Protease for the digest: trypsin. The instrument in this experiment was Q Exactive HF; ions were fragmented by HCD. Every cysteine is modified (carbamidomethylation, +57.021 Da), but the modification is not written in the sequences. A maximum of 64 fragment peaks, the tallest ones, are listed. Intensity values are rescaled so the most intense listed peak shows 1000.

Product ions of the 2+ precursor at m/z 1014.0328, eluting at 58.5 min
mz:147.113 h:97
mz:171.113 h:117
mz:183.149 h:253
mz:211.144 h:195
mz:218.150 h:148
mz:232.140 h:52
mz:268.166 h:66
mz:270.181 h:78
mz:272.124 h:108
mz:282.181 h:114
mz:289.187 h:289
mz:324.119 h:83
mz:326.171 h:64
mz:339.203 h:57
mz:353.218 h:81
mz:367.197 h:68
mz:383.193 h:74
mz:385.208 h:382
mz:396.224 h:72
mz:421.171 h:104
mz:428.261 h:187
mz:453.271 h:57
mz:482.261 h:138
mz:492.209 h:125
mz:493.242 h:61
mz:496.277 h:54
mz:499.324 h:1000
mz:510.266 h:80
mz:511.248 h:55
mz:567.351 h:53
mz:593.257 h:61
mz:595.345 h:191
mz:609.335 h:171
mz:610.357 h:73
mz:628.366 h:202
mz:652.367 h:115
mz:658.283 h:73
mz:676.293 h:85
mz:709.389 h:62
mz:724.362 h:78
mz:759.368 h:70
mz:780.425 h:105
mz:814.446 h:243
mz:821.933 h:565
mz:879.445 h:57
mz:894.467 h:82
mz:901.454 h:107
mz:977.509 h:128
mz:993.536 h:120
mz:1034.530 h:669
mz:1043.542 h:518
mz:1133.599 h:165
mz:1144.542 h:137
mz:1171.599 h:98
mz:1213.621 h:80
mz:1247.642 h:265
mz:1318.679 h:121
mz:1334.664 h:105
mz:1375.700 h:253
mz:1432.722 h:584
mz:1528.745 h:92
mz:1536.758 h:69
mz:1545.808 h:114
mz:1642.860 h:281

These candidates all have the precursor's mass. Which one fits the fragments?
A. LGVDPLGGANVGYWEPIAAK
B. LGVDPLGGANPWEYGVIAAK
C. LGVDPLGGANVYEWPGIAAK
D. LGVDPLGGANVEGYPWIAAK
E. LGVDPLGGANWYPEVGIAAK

Best fit: A

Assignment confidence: firm
Peaks accounted for:
147.11  y1
171.11  b2
183.15  int PL-28
211.14  int PL
218.15  y2
268.17  int PLG
270.18  b3
272.12  int GVD
282.18  int PIA
289.19  y3
326.17  int DPL
353.22  int PIAA
367.20  b4-18
383.19  int DPLG
385.21  b4
396.22  int PLGGA
482.26  b5
499.32  y5
510.27  int PLGGAN
567.35  a6
595.35  b6
610.36  y6-18
628.37  y6
652.37  b7
709.39  b8
780.43  b9
814.45  y7
821.93  y16^2+
879.45  y17^2+
894.47  b10
977.51  y8
993.54  b11
1034.53  y9
1133.60  y10
1213.62  b13
1247.64  y11
1318.68  y12
1375.70  y13
1432.72  y14
1528.75  b15
1545.81  y15
1642.86  y16